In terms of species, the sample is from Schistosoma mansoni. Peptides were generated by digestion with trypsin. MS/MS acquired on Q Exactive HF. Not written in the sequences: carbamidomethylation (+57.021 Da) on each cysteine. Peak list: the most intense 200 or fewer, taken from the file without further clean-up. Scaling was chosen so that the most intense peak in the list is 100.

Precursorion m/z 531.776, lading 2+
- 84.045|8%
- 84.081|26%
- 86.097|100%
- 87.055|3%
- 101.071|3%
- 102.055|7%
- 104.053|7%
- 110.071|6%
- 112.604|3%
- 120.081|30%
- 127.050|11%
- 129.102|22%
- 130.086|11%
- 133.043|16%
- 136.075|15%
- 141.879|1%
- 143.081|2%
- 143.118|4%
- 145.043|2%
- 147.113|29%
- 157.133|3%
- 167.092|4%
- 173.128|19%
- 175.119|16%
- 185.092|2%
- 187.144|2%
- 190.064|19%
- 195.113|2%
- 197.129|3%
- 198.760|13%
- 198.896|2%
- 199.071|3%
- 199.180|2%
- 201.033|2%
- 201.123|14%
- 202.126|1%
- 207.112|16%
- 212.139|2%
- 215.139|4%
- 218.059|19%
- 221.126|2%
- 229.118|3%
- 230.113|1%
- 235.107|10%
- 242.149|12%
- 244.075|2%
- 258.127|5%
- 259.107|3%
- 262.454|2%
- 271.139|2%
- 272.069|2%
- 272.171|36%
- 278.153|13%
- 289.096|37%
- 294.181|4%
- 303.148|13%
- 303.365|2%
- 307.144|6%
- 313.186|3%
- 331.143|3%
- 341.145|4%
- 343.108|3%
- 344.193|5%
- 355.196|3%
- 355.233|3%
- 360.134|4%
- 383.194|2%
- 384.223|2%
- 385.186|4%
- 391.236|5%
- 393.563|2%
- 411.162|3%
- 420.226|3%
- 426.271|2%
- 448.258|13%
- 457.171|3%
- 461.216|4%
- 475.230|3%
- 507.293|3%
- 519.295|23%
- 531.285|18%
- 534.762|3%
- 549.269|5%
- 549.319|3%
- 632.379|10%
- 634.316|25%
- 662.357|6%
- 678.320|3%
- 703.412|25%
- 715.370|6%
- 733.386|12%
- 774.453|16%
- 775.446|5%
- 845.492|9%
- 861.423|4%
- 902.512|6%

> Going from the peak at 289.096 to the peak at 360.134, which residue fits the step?
The residue matching the gap of 71.038 is alanine (A), residue mass 71.037.

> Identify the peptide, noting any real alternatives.
CGAAAIAGLMK, firm

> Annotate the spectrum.
imm. K-NH3 84.081, imm. L/I 86.097, imm. M 104.053, y1-H2O 129.102, y1-NH3 130.086, a1 133.043, int AA 143.081, y1 147.113, a2 190.064, b2 218.059, int IAG 242.149, int GAAA 271.139, y2 278.153, b3 289.096, int AIAG 313.186, int IAGL 355.233, b4 360.134, y3 391.236, y4 448.258, y5 519.295, y6 632.379, y7 703.412, y8 774.453, y9 845.492, y10 902.512

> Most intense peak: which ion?
Ion: imm. L/I. m/z: 86.097. Corresponds to the immonium ion of leucine or isoleucine.